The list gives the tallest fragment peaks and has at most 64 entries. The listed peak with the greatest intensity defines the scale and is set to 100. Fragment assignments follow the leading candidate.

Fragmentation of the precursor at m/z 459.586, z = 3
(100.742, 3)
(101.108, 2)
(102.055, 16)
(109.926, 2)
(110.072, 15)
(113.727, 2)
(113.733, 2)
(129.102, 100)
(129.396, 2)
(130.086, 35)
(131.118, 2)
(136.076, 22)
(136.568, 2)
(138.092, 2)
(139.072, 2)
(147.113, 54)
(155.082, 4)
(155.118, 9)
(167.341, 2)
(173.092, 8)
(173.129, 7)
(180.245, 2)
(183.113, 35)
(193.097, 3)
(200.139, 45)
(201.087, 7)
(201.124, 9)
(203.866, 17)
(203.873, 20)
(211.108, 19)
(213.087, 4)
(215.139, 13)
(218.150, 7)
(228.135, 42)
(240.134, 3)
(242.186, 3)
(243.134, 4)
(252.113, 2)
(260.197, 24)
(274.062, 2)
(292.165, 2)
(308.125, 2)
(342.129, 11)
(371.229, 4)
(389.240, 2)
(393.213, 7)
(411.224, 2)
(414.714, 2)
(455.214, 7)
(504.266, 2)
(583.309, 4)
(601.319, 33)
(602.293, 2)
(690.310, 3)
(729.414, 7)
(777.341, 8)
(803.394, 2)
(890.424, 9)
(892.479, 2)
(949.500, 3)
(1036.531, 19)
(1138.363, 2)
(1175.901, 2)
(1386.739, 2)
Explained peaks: 101.108 [immonium K] | 102.055 [immonium E] | 129.102 [y1-H2O] | 130.086 [y1-NH3] | 136.076 [immonium Y] | 147.113 [y1] | 173.129 [int LS-CO] | 183.113 [int LS-H2O] | 200.139 [a2] | 201.124 [int LS] | 211.108 [b2-NH3] | 213.087 [int PD] | 215.139 [int EI-CO] | 228.135 [b2] | 242.186 [y2-H2O] | 243.134 [int EI] | 260.197 [y2] | 292.165 [int YK] | 308.125 [int SGY] | 342.129 [int PDE] | 371.229 [y3-H2O] | 389.240 [y3] | 411.224 [b4-NH3] | 455.214 [int PDEI] | 504.266 [y4] | 583.309 [y5-H2O] | 601.319 [y5] | 729.414 [y6] | 892.479 [y7] | 949.500 [y8] | 1036.531 [y9]
Best match: LNLSGYKPDEIK, very strong
Modifications: none
Elemental formula: C62H101N15O20
Theoretical neutral mass: 1375.7347 Da
Share of listed intensity explained: 77%
Neutral mass: 1375.736 Da
Stretches of unproven order: L1-N2

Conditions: The enzyme used for digestion was trypsin. Acquisition was done on Q Exactive.